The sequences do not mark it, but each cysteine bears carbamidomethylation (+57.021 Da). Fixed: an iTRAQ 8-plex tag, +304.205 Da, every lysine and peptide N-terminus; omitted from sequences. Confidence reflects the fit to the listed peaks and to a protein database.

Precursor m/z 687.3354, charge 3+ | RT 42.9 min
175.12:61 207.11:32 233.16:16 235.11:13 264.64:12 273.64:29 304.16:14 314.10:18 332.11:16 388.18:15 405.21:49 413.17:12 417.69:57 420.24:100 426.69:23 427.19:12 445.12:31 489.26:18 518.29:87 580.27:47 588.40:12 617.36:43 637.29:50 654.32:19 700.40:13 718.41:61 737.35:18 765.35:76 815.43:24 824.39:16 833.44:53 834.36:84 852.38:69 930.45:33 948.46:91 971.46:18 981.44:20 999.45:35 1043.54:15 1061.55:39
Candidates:
  DCGQSFLDDTVITER, confident
Modified residues: only the fixed ones
Formula: C79[13C]7H138N23[15N]O32S
Matched intensity: 78%
Backbone bonds with an ion: 14 of 14
Precursor neutral mass: 2058.984 Da
Residues the ladder does not order: none
Fragment assignments: y1 = 175.12, int SF-CO = 207.11, int SF = 235.11, y2 = 304.16, int DDT-H2O = 314.10, int DDT = 332.11, y3-NH3 = 388.18, y3 = 405.21, b1 = 420.24, y4 = 518.29, b2 = 580.27, y5 = 617.36, b3 = 637.29, y6-H2O = 700.40, y6 = 718.41, a4 = 737.35, b4 = 765.35, y7-H2O = 815.43, a5 = 824.39, y7 = 833.44, b5 = 852.38, y8-H2O = 930.45, y8 = 948.46, a6 = 971.46, b6-H2O = 981.44, b6 = 999.45, y9-H2O = 1043.54, y9 = 1061.55

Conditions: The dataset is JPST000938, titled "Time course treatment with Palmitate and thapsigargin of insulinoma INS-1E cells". Sampled organism(s): Rattus rattus. Sample details: material: INS-1E insulinoma cells; strain: INS-1E. Digest: trypsin. Setup: LTQ Orbitrap Velos, HCD.